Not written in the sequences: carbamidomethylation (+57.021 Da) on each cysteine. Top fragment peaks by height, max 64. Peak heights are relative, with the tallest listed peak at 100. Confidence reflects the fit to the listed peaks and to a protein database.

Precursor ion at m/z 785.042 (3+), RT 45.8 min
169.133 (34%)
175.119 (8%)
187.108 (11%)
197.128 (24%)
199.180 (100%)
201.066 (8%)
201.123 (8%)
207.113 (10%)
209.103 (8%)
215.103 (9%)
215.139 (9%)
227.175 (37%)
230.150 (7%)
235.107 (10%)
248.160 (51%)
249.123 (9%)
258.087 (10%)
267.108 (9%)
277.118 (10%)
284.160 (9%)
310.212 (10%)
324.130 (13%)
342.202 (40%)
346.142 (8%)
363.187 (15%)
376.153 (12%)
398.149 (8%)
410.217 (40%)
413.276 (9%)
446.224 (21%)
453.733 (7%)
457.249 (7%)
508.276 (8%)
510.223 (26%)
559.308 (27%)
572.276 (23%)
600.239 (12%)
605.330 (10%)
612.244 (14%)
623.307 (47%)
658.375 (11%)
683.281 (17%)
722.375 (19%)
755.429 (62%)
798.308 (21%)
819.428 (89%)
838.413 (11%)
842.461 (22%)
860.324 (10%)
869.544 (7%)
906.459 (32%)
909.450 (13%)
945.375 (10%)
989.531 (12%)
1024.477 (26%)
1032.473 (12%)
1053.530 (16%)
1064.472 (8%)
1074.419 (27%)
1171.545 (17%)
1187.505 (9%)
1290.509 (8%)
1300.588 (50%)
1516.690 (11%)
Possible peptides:
* IIDVMEHADFEFSPVLM(+15.99)DTK (confidence 0.50)
* LLDVMEHADFEFSPVLM(+15.99)DTK (confidence 0.50)
Measured neutral mass: 2352.104 Da
Assignments under the best match:
* 199.180 = a2
* 819.428 = y7
* 755.429 = y7-CH4SO
* 248.160 = y2
* 1300.588 = b11
* 623.307 = y5
* 342.202 = b3
* 410.217 = y7²⁺
* 227.175 = b2
* 169.133 = int PV-CO
* 906.459 = y8
* 559.308 = y5-CH4SO
* 1024.477 = b9
* 510.223 = y4
* 197.128 = int PV
* 572.276 = int PVLM(+15.99)D
* 842.461 = y8-CH4SO
* 446.224 = b8-H2O²⁺
* 722.375 = y6
* 1171.545 = b10
* 1053.530 = y9
* 363.187 = y3
* 909.450 = b8
* 324.130 = int HAD
* 989.531 = y9-CH4SO
* 376.153 = int LM(+15.99)D
* 658.375 = y6-CH4SO
* 187.108 = int DV-CO
* 838.413 = b7
* 1516.690 = b13-H2O
* 277.118 = int FE
* 310.212 = int PVL
* 235.107 = int FS
* 207.113 = int FS-CO
* 249.123 = int FE-CO
* 284.160 = int SPV
* 215.103 = int DV
* 267.108 = int EH
* 209.103 = int HA
* 398.149 = int MEH
* 346.142 = int DVM
* 453.733 = y8²⁺
* 457.249 = int PVLM(+15.99)
* 230.150 = y2-H2O

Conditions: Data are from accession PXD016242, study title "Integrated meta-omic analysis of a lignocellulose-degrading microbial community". The proteins had been digested by trypsin. Spectra from Q Exactive, fragmentation method HCD.